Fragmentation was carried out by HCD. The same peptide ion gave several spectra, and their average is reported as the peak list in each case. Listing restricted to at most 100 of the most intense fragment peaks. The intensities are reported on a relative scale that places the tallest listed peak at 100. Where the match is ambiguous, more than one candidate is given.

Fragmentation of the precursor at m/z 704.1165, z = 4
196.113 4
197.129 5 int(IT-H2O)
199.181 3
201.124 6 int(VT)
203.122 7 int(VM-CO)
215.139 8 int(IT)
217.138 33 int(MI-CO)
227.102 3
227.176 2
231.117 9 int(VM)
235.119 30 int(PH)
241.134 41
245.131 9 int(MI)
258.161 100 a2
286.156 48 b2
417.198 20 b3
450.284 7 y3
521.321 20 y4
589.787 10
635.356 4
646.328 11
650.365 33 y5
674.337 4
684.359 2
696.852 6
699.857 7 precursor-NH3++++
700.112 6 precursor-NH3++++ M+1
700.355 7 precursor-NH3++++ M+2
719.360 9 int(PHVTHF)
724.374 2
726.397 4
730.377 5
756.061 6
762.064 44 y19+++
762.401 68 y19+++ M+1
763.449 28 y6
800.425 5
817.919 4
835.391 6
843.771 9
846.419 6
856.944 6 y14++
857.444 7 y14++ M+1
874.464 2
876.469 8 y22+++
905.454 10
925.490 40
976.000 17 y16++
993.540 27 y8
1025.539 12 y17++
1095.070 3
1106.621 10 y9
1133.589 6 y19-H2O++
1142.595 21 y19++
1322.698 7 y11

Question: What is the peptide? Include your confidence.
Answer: WVMIPHVTHFDKTDITELEAFRK (confidence 0.99)